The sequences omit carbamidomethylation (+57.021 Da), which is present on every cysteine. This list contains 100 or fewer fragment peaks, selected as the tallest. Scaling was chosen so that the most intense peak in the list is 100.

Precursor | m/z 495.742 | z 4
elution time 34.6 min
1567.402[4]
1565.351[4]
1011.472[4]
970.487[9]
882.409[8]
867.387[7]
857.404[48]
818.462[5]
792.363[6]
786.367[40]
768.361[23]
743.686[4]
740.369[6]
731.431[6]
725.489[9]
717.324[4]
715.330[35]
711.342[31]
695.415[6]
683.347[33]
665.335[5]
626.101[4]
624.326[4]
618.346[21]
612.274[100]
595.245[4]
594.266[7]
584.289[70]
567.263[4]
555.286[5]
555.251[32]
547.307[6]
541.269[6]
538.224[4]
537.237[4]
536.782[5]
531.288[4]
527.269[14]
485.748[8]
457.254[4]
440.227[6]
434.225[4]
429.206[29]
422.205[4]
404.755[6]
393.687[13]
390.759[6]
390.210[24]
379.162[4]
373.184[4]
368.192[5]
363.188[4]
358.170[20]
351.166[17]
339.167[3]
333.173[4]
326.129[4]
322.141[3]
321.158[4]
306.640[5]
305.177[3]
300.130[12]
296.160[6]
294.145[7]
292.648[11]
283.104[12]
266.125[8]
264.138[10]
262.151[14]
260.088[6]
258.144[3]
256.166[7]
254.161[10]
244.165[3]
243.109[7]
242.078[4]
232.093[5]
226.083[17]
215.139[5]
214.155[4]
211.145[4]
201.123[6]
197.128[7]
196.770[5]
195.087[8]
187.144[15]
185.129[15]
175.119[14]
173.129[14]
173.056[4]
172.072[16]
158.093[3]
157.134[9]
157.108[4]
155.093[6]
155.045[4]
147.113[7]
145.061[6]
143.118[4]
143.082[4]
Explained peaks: 175.119: y1+ +R, 262.151: y2+ +S, 390.210: y3+ +Q, 527.269: y4+ +H, 264.138: y4++, 584.289: y5+ +G, 292.648: y5++, 715.330: y6+ +M, 358.170: y6++, 786.367: y7+ +A, 393.687: y7++, 857.404: y8+ +A, 429.206: y8++, 970.487: y9+ +L, 485.748: y9++, 254.161: b2+ +RP, 440.227: b4+ +GE, 555.251: b5+ +D, 612.274: b6+ +G, 306.640: b6++, 711.342: b7+ +V, 768.361: b8+ +G, 882.409: b9+ +N, 157.108: y1-H2O+, 158.093: y1-NH3+, 373.184: y3-NH3+, 567.263: y5-NH3+, 541.269: y10-NH3++, 537.237: b5-H2O+, 538.224: b5-NH3+, 594.266: b6-H2O+, 595.245: b6-NH3+, 683.347: a7+, 740.369: a8+, 143.082: internal AA, 157.134: internal LA-CO, 172.072: internal GN, 185.129: internal LA, 195.087: internal GH, 243.109: internal NQ, 256.166: internal LAA, 266.125: internal HQ, 300.130: internal GNQ, 326.129: internal MGH
Likeliest peptide: RPGEDGVGNQLAAMGHQSR
Confidence in the match: 99%
Theoretical neutral mass: 1978.9392 Da
Explained intensity: 69%
Cleavages seen: 16 of 18
Source protein: K Homology domain-containing protein (LOC127365047, A0A8P4KDA3)
Organism: Dicentrarchus labrax
Residues the ladder does not order: R1-P2, G3-E4
Probable second peptide in the scan: DGSIAIASEK/2 at m/z 495.76, with 147.113: y1+, 173.056: b2+, 260.088: b3+, 363.188: y3+, 434.225: y4+, 547.307: y5+, 618.346: y6+, 731.431: y7+, 818.462: y8+

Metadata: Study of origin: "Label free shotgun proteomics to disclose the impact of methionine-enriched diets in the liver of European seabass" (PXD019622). Sample organism: Dicentrarchus labrax. Protease used: trypsin. Spectrometer: Q Exactive.